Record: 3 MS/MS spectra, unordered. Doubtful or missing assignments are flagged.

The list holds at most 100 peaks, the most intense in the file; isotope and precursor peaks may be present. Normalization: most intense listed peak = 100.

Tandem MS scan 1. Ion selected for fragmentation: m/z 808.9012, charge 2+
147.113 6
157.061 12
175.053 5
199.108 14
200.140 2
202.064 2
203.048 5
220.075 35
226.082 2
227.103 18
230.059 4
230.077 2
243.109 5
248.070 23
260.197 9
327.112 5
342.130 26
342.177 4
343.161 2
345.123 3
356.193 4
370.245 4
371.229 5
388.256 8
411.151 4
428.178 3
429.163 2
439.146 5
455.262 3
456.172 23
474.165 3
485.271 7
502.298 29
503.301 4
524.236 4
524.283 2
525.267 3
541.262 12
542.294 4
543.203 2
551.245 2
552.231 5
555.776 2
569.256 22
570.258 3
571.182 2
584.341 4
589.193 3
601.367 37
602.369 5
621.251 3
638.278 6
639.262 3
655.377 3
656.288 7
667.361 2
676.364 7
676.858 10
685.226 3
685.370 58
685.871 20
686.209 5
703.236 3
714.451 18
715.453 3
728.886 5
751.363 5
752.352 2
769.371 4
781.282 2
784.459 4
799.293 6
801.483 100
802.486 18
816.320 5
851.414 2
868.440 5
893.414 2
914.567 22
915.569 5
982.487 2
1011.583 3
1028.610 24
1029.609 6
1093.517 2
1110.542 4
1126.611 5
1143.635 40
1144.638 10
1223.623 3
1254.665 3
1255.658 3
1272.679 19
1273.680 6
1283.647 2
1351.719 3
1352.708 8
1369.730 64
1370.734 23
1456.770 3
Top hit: C[Carbamidomethyl]SPEDNISIVNQLK
Match confidence: 99%
Mass error: +0.2 ppm | Explained intensity: 87% | Cleavages seen: 13 of 13 | Measured neutral mass: 1615.788 Da
Peak assignments: 147.113 = y1; 199.108 = int. PE-28; 220.075 = a2; 227.103 = int. PE; 230.059 = b2-18; 230.077 = int. DN; 243.109 = int. NQ; 248.070 = b2; 260.197 = y2; 327.112 = b3-18; 342.130 = int. PED; 342.177 = int. VNQ; 343.161 = int. DNI; 345.123 = b3; 356.193 = int. NQL; 370.245 = y3-18; 371.229 = y3-17; 388.256 = y3; 429.163 = int. SPED; 455.262 = int. IVNQ; 456.172 = int. PEDN; 474.165 = b4; 485.271 = y4-17; 502.298 = y4; 503.301 = y4 iso1; 569.256 = int. PEDNI; 570.258 = int. PEDNI iso1; 571.182 = b5-18; 584.341 = y5-17; 589.193 = b5; 601.367 = y5; 602.369 = y5 iso1; 656.288 = int. PEDNIS; 676.364 = y12-18(2+); 676.858 = y12-17(2+); 685.226 = b6-18; 685.370 = y12(2+); 685.871 = y12(2+) iso1; 686.209 = b6-17; 703.236 = b6; 714.451 = y6; 715.453 = y6 iso1; 728.886 = y13(2+); 784.459 = y7-17; 799.293 = b7-17; 801.483 = y7; 802.486 = y7 iso1; 816.320 = b7; 914.567 = y8; 915.569 = y8 iso1; 1011.583 = y9-17; 1028.610 = y9; 1029.609 = y9 iso1; 1126.611 = y10-17; 1143.635 = y10; 1144.638 = y10 iso1; 1254.665 = y11-18; 1255.658 = y11-18 iso1; 1272.679 = y11; 1273.680 = y11 iso1; 1351.719 = y12-18; 1352.708 = y12-17; 1369.730 = y12; 1370.734 = y12 iso1; 1456.770 = y13

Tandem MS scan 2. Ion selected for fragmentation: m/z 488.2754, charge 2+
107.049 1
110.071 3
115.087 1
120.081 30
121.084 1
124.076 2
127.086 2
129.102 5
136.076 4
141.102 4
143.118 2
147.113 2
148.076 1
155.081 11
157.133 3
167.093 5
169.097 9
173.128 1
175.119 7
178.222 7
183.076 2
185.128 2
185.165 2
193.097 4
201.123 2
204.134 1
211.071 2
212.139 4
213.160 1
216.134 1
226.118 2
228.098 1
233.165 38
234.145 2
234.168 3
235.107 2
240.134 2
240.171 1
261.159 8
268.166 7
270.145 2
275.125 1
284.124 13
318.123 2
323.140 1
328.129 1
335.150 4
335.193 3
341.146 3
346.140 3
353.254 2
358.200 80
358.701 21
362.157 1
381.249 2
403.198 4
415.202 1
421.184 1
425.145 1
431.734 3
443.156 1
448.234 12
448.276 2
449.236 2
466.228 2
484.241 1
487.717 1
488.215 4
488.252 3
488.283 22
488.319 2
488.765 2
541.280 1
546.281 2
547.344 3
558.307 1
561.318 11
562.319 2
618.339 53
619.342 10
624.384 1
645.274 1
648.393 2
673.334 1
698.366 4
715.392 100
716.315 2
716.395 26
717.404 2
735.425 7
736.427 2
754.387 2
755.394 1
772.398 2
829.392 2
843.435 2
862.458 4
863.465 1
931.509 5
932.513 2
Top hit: IFPGLLC[Carbamidomethyl]R
Match confidence: 99%
Mass error: -0.9 ppm | Explained intensity: 57% | Cleavages seen: 7 of 7 | Measured neutral mass: 974.536 Da
Peak assignments: 120.081 = F immonium; 121.084 = F immonium iso1; 127.086 = int. PG-28; 155.081 = int. PG; 175.119 = y1; 233.165 = a2; 234.168 = a2 iso1; 261.159 = b2; 268.166 = int. PGL; 318.123 = y2-17; 335.150 = y2; 381.249 = int. PGLL; 431.734 = y7(2+); 448.234 = y3; 449.236 = y3 iso1; 488.283 = prec(2+); 541.280 = int. PGLLC[Carbamidomethyl]; 561.318 = y4; 562.319 = y4 iso1; 618.339 = y5; 619.342 = y5 iso1; 698.366 = y6-17; 715.392 = y6; 716.395 = y6 iso1; 717.404 = y6 iso2; 862.458 = y7; 863.465 = y7 iso1

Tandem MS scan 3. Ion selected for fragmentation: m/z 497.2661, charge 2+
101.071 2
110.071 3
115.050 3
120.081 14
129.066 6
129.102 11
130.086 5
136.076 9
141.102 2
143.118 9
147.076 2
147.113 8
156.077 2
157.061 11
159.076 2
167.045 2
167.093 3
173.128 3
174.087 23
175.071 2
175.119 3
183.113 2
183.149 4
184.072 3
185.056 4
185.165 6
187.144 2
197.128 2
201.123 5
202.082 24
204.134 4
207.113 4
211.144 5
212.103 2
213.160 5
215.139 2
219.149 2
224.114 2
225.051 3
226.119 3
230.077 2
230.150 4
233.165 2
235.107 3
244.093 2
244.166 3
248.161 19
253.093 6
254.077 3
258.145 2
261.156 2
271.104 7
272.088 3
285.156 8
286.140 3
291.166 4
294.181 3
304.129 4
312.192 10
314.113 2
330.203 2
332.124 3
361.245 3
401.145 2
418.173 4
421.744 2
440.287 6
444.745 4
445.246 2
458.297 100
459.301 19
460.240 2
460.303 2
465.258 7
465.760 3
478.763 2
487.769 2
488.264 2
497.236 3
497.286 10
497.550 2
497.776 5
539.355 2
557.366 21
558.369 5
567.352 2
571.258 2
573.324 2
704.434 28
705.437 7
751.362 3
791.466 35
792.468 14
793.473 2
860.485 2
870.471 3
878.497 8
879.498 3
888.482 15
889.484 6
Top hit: NSSFVPLTK isolated at M+1
Match confidence: 80%
Other contenders: N[Deamidated]SSFVPLTK (10%)
A deamidated peptide is hard to tell from a heavier isotope of the unmodified one.
Measured neutral mass: 992.518 Da (M+1 peak)
Peak assignments, taking the likeliest candidate: 120.081 = F immonium; 129.102 = y1-18; 130.086 = y1-17; 147.076 = int. SS-28; 147.113 = y1; 157.061 = int. SS-18; 174.087 = a2; 175.071 = int. SS; 183.149 = int. PL-28; 184.072 = b2-18; 185.056 = b2-17; 187.144 = int. LT-28; 197.128 = int. VP; 202.082 = b2; 207.113 = int. SF-28; 211.144 = int. PL; 215.139 = int. LT; 230.150 = y2-18; 235.107 = int. SF; 248.161 = y2; 271.104 = b3-18; 272.088 = b3-17; 294.181 = int. PLT-18; 312.192 = int. PLT; 361.245 = y3; 418.173 = b4-18; 440.287 = y4-18; 458.297 = y4; 459.301 = y4 iso1; 460.303 = y4 iso2; 487.769 = prec-18(2+); 488.264 = prec-17(2+); 539.355 = y5-18; 557.366 = y5; 558.369 = y5 iso1; 704.434 = y6; 705.437 = y6 iso1; 791.466 = y7; 792.468 = y7 iso1; 793.473 = y7 iso2; 860.485 = y8-18; 878.497 = y8; 879.498 = y8 iso1

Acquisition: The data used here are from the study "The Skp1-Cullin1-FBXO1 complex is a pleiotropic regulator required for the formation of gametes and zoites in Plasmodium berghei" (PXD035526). The biological source of the sample is Plasmodium berghei anka.